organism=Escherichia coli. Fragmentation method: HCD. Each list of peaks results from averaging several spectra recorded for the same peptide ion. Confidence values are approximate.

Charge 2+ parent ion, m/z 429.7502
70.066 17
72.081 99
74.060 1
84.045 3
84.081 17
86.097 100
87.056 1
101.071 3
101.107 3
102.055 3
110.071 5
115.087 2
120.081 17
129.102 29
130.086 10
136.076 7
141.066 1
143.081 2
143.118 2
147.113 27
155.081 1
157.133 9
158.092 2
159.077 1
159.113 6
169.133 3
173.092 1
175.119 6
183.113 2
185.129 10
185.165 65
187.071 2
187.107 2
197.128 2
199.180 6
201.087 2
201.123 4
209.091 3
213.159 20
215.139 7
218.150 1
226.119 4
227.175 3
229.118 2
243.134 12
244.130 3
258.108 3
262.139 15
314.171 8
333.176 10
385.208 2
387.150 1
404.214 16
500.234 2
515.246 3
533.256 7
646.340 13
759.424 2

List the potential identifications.
VLLEAADK, secure

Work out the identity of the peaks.
Imm-V (72.08); Imm-E-H2O (84.05); Imm-K-NH3 (84.08); Imm-L/I (86.10); Imm-K (101.11); Imm-E (102.06); int AA-CO (115.09); y1-H2O (129.10); y1-NH3 (130.09); int AA (143.08); y1 (147.11); int AD-CO (159.08); int EA-CO (173.09); a2 (185.17); int AD (187.07); int LL-CO (199.18); int EA (201.09); b2 (213.16); int LE-CO (215.14); int LL (227.18); int LE (243.13); y2-H2O (244.13); int AAD (258.11); y2 (262.14); int LEA (314.17); y3 (333.18); int LEAA (385.21); int EAAD (387.15); y4 (404.21); y5-H2O (515.25); y5 (533.26); y6 (646.34); y7 (759.42)

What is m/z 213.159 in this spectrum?
Ion: b2. m/z: 213.159. Corresponds to the first 2 residues (VL), charge 1+.

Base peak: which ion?
The identity of the m/z 86.097 peak is Imm-L/I: the immonium ion of leucine or isoleucine.

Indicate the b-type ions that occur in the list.
b2.